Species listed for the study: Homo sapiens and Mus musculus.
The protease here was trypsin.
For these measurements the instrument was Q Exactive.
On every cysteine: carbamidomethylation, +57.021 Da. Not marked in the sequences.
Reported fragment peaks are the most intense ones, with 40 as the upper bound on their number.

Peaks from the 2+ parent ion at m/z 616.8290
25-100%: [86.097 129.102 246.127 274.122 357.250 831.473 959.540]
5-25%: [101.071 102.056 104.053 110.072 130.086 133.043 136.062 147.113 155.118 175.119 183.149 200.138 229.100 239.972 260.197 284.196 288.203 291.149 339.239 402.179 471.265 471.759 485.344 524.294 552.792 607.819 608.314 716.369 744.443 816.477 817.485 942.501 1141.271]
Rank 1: CLQSCVKPLK - very high, 99%
Modified residues: only the fixed ones | Theoretical neutral mass: 1231.6417 Da | Bonds covered: 7 of 9 | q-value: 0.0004 | Measured neutral mass: 1231.643 Da | Specificity: one end was not made by the enzyme | Order not fixed by the main ion series: C1-L2, C5-V6
Matched peaks:
147.11	y1
260.20	y2
357.25	y3
485.34	y4
744.44	y6
831.47	y7
959.54	y8
274.12	b2
402.18	b3
129.10	y1-18
130.09	y1-17
339.24	y3-18
284.20	y5-17^2+
942.50	y8-17
471.27	y8-18^2+
471.76	y8-17^2+
133.04	a1
246.13	a2
607.82	p-18^2+
608.31	p-17^2+
86.10	immonium L/I
101.07	immonium Q